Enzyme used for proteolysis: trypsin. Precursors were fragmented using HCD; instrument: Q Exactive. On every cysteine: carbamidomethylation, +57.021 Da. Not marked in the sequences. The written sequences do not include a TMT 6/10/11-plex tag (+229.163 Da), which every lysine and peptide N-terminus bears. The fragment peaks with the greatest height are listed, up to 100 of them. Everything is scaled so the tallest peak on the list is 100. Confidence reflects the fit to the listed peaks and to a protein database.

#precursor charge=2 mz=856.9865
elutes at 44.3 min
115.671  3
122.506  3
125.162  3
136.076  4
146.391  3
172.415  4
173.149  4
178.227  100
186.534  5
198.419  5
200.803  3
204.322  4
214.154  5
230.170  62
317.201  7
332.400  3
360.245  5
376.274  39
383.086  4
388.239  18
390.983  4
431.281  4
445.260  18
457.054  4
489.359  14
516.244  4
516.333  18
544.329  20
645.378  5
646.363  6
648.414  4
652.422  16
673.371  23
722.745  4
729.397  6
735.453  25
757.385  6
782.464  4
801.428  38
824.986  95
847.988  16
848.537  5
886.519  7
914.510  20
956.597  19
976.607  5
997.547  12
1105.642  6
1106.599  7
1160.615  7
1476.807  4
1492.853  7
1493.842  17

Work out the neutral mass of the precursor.
Multiplying (m/z − 1.00728) by 2 gives a neutral mass of 1711.958 Da.

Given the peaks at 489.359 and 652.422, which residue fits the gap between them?
Gap of 163.063 observed, consistent with residue mass 163.063 for tyrosine (Y).

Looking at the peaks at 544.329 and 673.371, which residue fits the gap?
The separation is 129.042, consistent with glutamate (E) at residue mass 129.043.

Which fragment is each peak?
y1 (376.274), y2 (489.359), y3 (652.422), b1 (317.201), b2 (388.239), b3 (445.260), b4 (544.329), b5 (673.371), b6 (801.428), b7 (914.510), y5-CH4SO (848.537), y6-CH4SO (976.607), y7-CH4SO (1105.642), b8-CH4SO (997.547), b9-CH4SO (1160.615), a2 (360.245), a4 (516.333), a5 (645.378), a7 (886.519), prec-CH4SO²⁺ (824.986), imm(Y) (136.076), cleaved tag (230.170)

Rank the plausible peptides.
SAGVEQLM[+15.9949]YIK
Confidence: 0.99

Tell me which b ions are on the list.
b1, b2, b3, b4, b5, b6 and b7.

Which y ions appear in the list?
y1, y2 and y3.

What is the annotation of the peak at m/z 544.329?
The ion observed at m/z 544.329 is b4. It represents the first 4 residues (SAGV), charge 1+.

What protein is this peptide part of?
Similar to XAP-5 protein (Predicted), isoform CRA_a (Fam50a, A6KRQ9), residues 243 to 253.